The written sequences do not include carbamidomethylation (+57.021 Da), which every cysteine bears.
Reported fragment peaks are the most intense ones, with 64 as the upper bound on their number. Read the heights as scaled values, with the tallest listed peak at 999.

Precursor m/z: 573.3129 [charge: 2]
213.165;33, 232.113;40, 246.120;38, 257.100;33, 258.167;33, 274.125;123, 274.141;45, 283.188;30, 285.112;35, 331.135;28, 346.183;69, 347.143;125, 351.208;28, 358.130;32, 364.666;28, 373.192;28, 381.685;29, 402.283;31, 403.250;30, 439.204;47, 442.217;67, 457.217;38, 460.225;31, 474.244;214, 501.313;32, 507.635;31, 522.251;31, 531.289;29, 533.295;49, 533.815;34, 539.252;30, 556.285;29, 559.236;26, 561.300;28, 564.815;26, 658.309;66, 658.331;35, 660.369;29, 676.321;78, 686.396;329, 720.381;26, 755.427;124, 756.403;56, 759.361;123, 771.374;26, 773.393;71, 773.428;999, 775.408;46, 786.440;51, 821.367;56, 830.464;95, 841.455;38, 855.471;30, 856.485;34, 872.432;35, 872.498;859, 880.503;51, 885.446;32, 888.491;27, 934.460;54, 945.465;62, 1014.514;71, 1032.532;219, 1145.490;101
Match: LCVSLVQGNR (0.99)
Chemical formula: C47H84N16O15S; Mass error: +7.8 ppm; Matched intensity: 59%; Measured neutral mass: 1144.611 Da; Order not fixed by the main ion series: L5-V6, G8-R10
What each peak is:
  274.125 b2
  346.183 y3
  373.192 b3
  442.217 b4-H2O
  457.217 y4-NH3
  460.225 b4
  474.244 y4
  556.285 y5-NH3
  686.396 y6
  756.403 y7-NH3
  773.428 y7
  855.471 y8-NH3
  872.498 y8
  1014.514 y9-H2O
  1032.532 y9

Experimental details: Protein cleavage by trypsin. Instrument for these spectra: timsTOF Pro.